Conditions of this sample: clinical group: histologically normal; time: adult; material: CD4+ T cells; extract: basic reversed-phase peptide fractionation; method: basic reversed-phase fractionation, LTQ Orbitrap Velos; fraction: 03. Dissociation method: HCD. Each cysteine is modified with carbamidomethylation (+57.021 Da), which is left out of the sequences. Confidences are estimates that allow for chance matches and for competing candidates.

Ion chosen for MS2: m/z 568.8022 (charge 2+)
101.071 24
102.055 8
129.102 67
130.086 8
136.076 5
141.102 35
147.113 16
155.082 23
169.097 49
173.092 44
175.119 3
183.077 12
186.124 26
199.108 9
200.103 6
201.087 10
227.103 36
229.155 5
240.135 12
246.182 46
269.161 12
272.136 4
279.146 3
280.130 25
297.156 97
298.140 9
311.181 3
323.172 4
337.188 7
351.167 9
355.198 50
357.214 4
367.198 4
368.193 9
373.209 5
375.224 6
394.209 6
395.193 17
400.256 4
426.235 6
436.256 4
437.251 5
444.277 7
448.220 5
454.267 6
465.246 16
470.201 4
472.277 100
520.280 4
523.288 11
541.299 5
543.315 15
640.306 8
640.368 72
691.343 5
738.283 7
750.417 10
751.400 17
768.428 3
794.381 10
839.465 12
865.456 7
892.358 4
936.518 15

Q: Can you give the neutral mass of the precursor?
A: Take the m/z, subtract 1.00728, multiply what remains by 2, and you get 1135.590 Da.

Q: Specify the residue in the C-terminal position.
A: Valine (V).

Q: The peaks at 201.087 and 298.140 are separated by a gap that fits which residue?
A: The gap is 97.053, which matches proline (P), residue mass 97.053.

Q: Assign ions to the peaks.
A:
m/z 246.182: y2
m/z 375.224: y3
m/z 472.277: y4
m/z 543.315: y5
m/z 640.368: y6
m/z 768.428: y7
m/z 839.465: y8
m/z 936.518: y9
m/z 201.087: b2
m/z 298.140: b3
m/z 229.155: y2-NH3
m/z 357.214: y3-H2O
m/z 454.267: y4-H2O
m/z 750.417: y7-H2O
m/z 751.400: y7-NH3
m/z 183.077: b2-H2O
m/z 280.130: b3-H2O
m/z 351.167: b4-H2O
m/z 102.055: a1
m/z 173.092: a2
m/z 240.135: int APA
m/z 297.156: int PAQ
m/z 337.188: int PEK-H2O
m/z 355.198: int PEK
m/z 368.193: int APAQ
m/z 394.209: int PAQP
m/z 395.193: int PAPE
m/z 426.235: int APEK
m/z 465.246: int PAQPA
m/z 523.288: int PAPEK
m/z 101.071: immonium Q

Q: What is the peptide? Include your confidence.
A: {"EAPAQPAPEKV": 0.99}

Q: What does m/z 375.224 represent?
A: That peak, m/z 375.224, is y3: the last 3 residues (EKV), charge 1+.

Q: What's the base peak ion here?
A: It is y4 at m/z 472.277: the last 4 residues (PEKV), charge 1+.

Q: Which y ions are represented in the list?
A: y2, y3, y4, y5, y6, y7, y8 and y9.

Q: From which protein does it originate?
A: Splicing factor 3A subunit 2 (SF3A2, Q15428), residues 92 to 102.